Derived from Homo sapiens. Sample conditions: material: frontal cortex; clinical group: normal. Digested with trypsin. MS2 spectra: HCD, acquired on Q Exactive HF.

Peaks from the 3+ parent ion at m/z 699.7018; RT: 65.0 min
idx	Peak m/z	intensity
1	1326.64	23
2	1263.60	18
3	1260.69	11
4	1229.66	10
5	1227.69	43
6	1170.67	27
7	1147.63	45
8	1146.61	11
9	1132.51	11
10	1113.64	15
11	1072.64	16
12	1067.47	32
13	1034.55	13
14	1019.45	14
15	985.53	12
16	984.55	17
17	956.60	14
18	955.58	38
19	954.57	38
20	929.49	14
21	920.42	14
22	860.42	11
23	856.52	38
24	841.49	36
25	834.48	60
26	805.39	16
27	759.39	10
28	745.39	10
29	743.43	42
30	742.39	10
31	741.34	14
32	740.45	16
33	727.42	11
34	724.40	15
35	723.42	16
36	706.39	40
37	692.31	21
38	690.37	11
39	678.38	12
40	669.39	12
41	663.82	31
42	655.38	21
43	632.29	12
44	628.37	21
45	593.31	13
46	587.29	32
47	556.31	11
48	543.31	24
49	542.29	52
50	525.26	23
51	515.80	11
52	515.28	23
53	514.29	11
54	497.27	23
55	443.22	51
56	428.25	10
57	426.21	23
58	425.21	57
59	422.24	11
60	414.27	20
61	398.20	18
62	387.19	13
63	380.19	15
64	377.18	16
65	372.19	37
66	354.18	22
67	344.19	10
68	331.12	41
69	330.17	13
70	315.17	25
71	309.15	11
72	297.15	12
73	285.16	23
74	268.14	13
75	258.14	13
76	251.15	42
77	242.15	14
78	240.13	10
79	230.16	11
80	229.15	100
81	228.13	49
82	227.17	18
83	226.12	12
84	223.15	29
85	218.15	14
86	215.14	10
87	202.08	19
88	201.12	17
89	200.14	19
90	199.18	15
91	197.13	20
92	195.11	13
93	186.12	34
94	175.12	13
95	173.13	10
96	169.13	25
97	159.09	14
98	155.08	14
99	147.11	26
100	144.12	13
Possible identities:
- (pyro)-QRPEVIKPVFDLGETEEK, probability 0.90
Elemental formula: C94H149N23O31
Monoisotopic mass: 2096.0790 Da
Share of listed intensity explained: 12%
Cleavages seen: 9 of 17
Protein's organism: Homo sapiens
Neutral mass: 2096.084 Da
Stretches of unproven order: Q1-R2, P3-V5, P8-V9, G13-E17
Labelled peaks: 147.11 [y1] | 258.14 [y2-H2O] | 268.14 [b2] | 297.15 [b5^2] | 387.19 [y3-H2O] | 515.80 [b9^2] | 692.31 [y6] | 706.39 [b6] | 805.39 [y7] | 834.48 [b7] | 920.42 [y8] | 1263.60 [y11]